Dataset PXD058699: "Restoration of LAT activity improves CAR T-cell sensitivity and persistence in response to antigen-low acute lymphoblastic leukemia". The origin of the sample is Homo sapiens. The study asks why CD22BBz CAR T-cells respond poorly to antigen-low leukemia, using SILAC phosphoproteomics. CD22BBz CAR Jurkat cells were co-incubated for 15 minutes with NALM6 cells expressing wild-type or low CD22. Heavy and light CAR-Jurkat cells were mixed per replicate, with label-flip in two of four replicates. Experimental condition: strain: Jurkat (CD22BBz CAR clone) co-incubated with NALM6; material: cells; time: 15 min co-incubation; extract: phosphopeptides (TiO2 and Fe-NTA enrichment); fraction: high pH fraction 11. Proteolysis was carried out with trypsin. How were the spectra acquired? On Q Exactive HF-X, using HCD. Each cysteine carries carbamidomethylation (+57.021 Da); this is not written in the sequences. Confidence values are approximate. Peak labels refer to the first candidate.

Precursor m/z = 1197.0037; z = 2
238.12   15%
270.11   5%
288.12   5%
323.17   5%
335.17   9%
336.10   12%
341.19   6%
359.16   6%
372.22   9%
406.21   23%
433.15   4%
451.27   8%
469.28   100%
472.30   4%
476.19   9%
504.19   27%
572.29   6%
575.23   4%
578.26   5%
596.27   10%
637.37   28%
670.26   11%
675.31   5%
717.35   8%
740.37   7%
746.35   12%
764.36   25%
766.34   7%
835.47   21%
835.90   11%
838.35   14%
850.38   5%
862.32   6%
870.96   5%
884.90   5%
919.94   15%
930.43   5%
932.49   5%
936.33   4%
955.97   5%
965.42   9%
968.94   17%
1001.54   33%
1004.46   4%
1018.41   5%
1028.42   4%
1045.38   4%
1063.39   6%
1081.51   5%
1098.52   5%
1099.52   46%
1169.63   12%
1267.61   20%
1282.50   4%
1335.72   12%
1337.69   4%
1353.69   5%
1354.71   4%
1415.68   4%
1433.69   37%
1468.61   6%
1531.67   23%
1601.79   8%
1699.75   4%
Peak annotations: 372.22 (y3+); 469.28 (y4+); 637.37 (y6+); 835.47 (y8+); 1099.52 (y10+); 1267.61 (y12+); 1531.67 (y14+); 766.34 (y14++); 1699.75 (y16+); 850.38 (y16++); 288.12 (b3+); 359.16 (b4+); 862.32 (b9+); 451.27 (y4-H2O+); 1001.54 (y10-H3PO4+); 1081.51 (y10-H2O+); 1169.63 (y12-H3PO4+); 1433.69 (y14-H3PO4+); 717.35 (y14-H3PO4++); 1601.79 (y16-H3PO4+); 884.90 (y17-H3PO4++); 968.94 (y19-H3PO4++); 1004.46 (y20-H3PO4++); 270.11 (b3-H2O+); 596.27 (b7-H3PO4+); 764.36 (b9-H3PO4+); 1028.42 (b11-H3PO4+); 323.17 (int(PPQ)); 336.10 (int(PAS(+79.97))); 433.15 (int(PAS(+79.97)P)); 504.19 (int(PAS(+79.97)PA))
Top candidate: ESAAPAS(+79.97)PAPS(+79.97)PAPS(+79.97)PTPAPPQK
Estimated probability: 90%
Mods: phosphorylation on S7, phosphorylation on S11 and phosphorylation on S15; Calculated mass: 2391.9790 Da; Bonds covered: 10 of 22; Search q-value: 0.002; Protein match: MAP7 domain-containing protein 1 (MAP7D1, Q3KQU3); Precursor neutral mass: 2391.993 Da; Stretches of unproven order: E1-A3, P5-S7, P8-A9, P10-S11, P12-A13, P14-S15, P16-T17, P18-A19, P21-K23